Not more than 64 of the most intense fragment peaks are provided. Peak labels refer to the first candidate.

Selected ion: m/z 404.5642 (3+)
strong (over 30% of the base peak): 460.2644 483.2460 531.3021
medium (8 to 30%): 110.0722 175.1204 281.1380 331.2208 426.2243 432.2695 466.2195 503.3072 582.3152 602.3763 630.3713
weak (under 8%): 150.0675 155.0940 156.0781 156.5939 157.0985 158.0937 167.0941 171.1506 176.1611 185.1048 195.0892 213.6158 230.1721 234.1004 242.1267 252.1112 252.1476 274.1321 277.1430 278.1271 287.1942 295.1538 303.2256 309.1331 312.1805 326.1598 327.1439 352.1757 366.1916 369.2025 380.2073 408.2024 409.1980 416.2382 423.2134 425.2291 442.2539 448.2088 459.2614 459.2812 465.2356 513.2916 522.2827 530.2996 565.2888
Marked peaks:
  175.1204 y1
  312.1805 y2
  156.5939 y2²⁺
  369.2025 y3
  185.1048 y3²⁺
  426.2243 y4
  213.6158 y4²⁺
  483.2460 y5
  242.1267 y5²⁺
  582.3152 y6
  331.2208 b1
  460.2644 b2
  531.3021 b3
  630.3713 b4
  158.0937 y1-NH3
  295.1538 y2-NH3
  352.1757 y3-NH3
  409.1980 y4-NH3
  466.2195 y5-NH3
  565.2888 y6-NH3
  442.2539 b2-H2O
  513.2916 b3-H2O
  303.2256 a1
  432.2695 a2
  503.3072 a3
  602.3763 a4
  157.0985 int(VG)
  167.0941 int(GH-CO)
  195.0892 int(GH)
  252.1112 int(GGH)
  309.1331 int(GGGH)
  110.0722 immonium H
  230.1721 tag ion
Likeliest peptide: [TMT6plex]-TEAVVGGGHR [almost certain]
Modified residues: a TMT 6/10/11-plex tag on the N-terminus
Elemental formula: C48[13C]4H87N16[15N]O16
Mass error: +7.1 ppm
Cleavages seen: 9 of 9
Organism: Desulfitobacterium hafniense
Measured neutral mass: 1210.671 Da

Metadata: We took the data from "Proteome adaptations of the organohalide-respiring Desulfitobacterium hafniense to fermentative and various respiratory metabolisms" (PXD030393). The sample derives from Desulfitobacterium hafniense DCB-2. Sample conditions: strain: DCB-2; material: cells; extract: OFF-Gel peptide fraction; fraction: 10. Proteins were proteolysed with trypsin. For these measurements the instrument was Orbitrap Fusion Lumos and fragmentation was done by HCD.